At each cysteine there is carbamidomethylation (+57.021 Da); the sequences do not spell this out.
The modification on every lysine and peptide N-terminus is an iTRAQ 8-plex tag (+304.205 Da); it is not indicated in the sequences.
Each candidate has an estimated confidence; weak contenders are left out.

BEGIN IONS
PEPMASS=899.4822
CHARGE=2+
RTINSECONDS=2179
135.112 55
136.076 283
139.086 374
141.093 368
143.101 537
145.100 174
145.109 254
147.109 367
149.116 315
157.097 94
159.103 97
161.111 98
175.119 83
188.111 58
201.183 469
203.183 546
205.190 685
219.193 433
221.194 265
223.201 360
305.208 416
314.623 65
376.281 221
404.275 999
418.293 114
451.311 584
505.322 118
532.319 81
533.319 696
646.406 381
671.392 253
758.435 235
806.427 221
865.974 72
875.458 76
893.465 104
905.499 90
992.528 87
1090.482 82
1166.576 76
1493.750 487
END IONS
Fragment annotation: y1+ +K (451.31) | y3+ +GY (671.39) | y4+ +S (758.44) | y5+ +F (905.50) | y6+ +S (992.53) | b1+ +V (404.28) | b2+ +E (533.32) | b3+ +L (646.41) | b4+ +C (806.43) | b5+ +S (893.47) | b5-H2O+ (875.46) | b8-H2O+ (1166.58) | a1+ (376.28) | a2+ (505.32) | immonium Y (136.08) | whole tag (305.21)
Assignment: VELCSFSGYK
Match probability: 0.99
Elemental formula: C67[13C]14H128N18[15N]2O23S
Precursor error: -5.2 ppm
Bonds covered: 8 of 9
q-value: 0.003

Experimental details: Protein cleavage by trypsin. Tandem mass spectra were obtained on Q Exactive.